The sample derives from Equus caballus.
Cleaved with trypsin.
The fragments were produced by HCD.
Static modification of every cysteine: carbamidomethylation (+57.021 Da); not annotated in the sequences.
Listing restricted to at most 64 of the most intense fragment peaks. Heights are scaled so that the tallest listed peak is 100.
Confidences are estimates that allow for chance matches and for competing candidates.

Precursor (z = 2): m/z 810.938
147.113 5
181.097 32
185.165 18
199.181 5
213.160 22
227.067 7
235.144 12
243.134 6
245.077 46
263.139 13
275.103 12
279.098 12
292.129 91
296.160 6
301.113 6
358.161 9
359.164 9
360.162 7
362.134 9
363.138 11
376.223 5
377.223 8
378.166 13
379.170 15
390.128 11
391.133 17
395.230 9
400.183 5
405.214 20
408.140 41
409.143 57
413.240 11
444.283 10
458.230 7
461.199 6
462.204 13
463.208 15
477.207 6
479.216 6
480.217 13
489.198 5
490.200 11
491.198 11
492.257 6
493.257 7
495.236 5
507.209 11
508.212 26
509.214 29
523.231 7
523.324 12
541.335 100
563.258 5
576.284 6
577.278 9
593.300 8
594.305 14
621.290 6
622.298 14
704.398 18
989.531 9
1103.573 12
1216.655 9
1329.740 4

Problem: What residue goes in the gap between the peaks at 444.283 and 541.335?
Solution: That is a gap of 97.052, so it matches proline (P) (residue mass 97.053).

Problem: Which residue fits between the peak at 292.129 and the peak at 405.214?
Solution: A residue mass of 113.084, that of leucine or isoleucine (L/I), matches the observed gap of 113.085.

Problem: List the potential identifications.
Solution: YQIINGEVYPPTVK (confidence 99%)

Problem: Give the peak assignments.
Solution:
| m/z | ion |
|---|---|
| 147.113 | y1 +K |
| 444.283 | y4 +PTV |
| 541.335 | y5 +P |
| 704.398 | y6 +Y |
| 989.531 | y9 +GEV |
| 1103.573 | y10 +N |
| 1216.655 | y11 +I |
| 1329.740 | y12 +I |
| 292.129 | b2 +YQ |
| 405.214 | b3 +I |
| 523.324 | y5-H2O |
| 275.103 | b2-NH3 |
| 377.223 | a3 |
| 296.160 | internal PPT |
| 301.113 | internal NGE |
| 395.230 | internal PPTV |
| 400.183 | internal NGEV |

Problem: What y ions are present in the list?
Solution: y1, y4, y5, y6, y9, y10, y11 and y12.

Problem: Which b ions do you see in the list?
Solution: b2 and b3.

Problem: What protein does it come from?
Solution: Prostaglandin G/H synthase 2 (PTGS2, O19183), residues 240 to 253; the same sequence is also encoded elsewhere (other genes: 2).